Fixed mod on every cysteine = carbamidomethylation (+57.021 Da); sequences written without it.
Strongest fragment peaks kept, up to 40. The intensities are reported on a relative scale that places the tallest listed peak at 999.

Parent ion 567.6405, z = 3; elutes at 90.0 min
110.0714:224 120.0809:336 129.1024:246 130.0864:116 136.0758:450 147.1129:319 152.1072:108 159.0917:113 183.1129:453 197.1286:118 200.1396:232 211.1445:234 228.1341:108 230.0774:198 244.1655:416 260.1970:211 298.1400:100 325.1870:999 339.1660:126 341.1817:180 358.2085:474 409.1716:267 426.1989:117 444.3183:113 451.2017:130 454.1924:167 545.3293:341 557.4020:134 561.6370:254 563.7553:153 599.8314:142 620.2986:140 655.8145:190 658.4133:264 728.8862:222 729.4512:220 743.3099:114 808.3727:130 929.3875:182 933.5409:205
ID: QVQFHQGFGDLAILK (99%)
Modifications: none
Chemical formula: C79H121N21O21
Precursor error: -2.9 ppm
Matched intensity: 41%
Backbone bonds with an ion: 8 of 14
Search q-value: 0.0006
Protein: Unconventional myosin-Ie (Myo1e, E9Q634)
Location: 896-910
Measured neutral mass: 1699.900 Da
Order taken from the database: Q1-V2, Q3-F4, H5-Q6, G7-F8, G9-D10, A12-I13
Marked peaks: 110.0714 = imm(H); 120.0809 = imm(F); 129.1024 = y1-H2O+; 130.0864 = y1-NH3+; 147.1129 = y1+; 200.1396 = a2+; 228.1341 = b2+; 260.1970 = y2+; 339.1660 = b3-NH3+; 444.3183 = y4+; 557.4020 = y5+; 561.6370 = prec-H2O+++; 563.7553 = b10-H2O++; 599.8314 = y11++; 620.2986 = b11-H2O++; 655.8145 = b12-H2O++; 728.8862 = y13-NH3++; 729.4512 = y7+; 808.3727 = b7-NH3+; 933.5409 = y9+

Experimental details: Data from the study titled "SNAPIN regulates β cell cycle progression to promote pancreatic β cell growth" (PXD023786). The sample was prepared from Mus musculus. Anti-Flag immunoprecipitation eluates from Min6 cells were reduced with DTT, alkylated with iodoacetamide, digested with trypsin on 10 kDa filters (FASP), desalted on StageTips, and analysed by shotgun LC-MS/MS on an Orbitrap Fusion Lumos. Experimental condition: strain: Min6; material: pancreatic beta cell line cells; treatment: anti-Flag pull-down; extract: Flag immunoprecipitation eluate. enzyme=trypsin. Mass spectrometer: Orbitrap Fusion Lumos. Fragmentation method: HCD.